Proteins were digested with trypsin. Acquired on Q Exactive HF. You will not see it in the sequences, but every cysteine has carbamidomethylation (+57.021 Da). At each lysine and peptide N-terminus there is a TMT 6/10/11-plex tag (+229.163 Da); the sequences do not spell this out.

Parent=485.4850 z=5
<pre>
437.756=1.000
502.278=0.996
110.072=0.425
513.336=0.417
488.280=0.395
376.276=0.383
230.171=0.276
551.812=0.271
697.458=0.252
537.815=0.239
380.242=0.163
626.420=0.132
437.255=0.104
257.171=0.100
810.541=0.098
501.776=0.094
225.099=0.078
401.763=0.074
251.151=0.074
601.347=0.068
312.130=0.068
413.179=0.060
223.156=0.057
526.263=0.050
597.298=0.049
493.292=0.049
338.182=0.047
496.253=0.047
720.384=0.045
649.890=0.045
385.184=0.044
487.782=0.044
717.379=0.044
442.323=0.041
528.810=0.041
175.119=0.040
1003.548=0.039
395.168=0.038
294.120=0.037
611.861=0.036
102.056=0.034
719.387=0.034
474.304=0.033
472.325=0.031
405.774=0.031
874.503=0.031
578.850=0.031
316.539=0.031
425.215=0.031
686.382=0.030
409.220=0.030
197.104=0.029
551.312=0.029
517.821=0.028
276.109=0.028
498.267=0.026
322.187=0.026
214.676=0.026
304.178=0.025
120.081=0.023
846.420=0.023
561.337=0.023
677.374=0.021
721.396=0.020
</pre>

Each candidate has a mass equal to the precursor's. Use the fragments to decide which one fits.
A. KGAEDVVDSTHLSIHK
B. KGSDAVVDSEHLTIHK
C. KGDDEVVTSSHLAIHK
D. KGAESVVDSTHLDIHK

KGDDEVVTSSHLAIHK (C).

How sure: 99%
Peak assignments:
mz,ion
102.056,imm(E)
110.072,imm(H)
197.104,int(SH-CO)
223.156,int(HL-CO)
225.099,int(SH)
230.171,cleaved tag
251.151,int(HL)
257.171,y2^2
294.120,int(SSH-H2O)
312.130,int(SSH)
316.539,y6^3
322.187,int(HLA)
338.182,int(SHL)
376.276,y1
380.242,b3^2
405.774,y5^2
409.220,int(SHLA)
413.179,int(TSSH)
425.215,int(SSHL)
437.756,b4^2
474.304,y6^2
502.278,b5^2
513.336,y2
517.821,y7^2
551.812,b6^2
561.337,y8^2
601.347,b7^2
611.861,y9^2
626.420,y3
686.382,b9-H2O^2
697.458,y4
810.541,y5
874.503,b4
1003.548,b5